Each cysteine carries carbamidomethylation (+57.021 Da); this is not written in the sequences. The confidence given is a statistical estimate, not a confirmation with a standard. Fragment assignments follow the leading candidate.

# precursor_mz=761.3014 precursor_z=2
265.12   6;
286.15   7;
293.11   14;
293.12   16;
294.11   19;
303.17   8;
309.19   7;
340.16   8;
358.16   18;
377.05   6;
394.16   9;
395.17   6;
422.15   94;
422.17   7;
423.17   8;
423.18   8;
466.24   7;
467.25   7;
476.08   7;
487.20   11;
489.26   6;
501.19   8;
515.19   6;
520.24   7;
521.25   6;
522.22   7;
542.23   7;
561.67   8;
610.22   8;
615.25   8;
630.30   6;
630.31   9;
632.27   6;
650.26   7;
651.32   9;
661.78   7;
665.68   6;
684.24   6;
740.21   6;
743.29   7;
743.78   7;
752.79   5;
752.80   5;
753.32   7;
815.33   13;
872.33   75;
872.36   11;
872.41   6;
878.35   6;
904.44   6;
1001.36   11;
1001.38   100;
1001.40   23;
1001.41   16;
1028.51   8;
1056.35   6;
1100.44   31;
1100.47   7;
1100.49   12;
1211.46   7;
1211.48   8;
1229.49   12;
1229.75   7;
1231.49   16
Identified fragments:
mz,ion
303.17,y2 +QR
466.24,y3 +Y
872.33,y5 +Y(ph)Y
1001.38,y6 +E
501.19,y6^2
1100.44,y7 +V
1229.49,y8 +E
615.25,y8^2
293.12,b2 +YE
422.15,b3 +E
650.26,b5 +VE
1056.35,b7 +Y(ph)Y
286.15,y2-NH3
1211.48,y8-H2O
265.12,a2
394.16,a3
752.79,precursor-NH3^2
358.16,int(EEV)
487.20,int(EEVE)
Call: YEEVEY(ph)YYQR (0.65) or YEEVEYY(ph)YQR (0.30)
These differ only in where the modification sits.
Organism: Homo sapiens
Observed mass: 1520.588 Da

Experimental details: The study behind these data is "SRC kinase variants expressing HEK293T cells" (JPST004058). The sample was prepared from Homo sapiens. Conditions of this sample: strain: HEK293T; material: cell lysate; extract: TiO2 phosphopeptide enrichment. The proteins underwent trypsin digestion.